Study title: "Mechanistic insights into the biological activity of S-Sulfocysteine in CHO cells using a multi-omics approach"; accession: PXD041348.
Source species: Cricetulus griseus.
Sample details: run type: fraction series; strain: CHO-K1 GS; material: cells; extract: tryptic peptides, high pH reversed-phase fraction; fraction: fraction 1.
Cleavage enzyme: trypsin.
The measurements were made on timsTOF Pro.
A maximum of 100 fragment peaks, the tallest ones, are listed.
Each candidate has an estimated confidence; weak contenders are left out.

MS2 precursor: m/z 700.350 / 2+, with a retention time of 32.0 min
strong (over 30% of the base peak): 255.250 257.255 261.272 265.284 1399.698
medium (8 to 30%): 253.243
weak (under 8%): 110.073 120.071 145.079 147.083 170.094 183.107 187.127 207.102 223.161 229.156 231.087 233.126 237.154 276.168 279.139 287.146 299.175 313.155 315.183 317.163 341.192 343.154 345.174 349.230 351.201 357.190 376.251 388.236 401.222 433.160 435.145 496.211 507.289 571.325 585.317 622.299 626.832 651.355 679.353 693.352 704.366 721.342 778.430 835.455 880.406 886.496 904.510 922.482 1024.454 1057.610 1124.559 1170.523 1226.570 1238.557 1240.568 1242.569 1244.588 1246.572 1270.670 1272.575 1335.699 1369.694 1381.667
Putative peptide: [+304.2071]-ASSEVGSSDTR - toss-up
Measured neutral mass: 1398.685 Da
Interpreted peaks:
  1399.698 precursor
  1024.454 y10
  679.353 b4
  276.168 y2
  721.342 y7
  922.482 b7
  835.455 b6
  1124.559 b9
  778.430 b5
  376.251 b1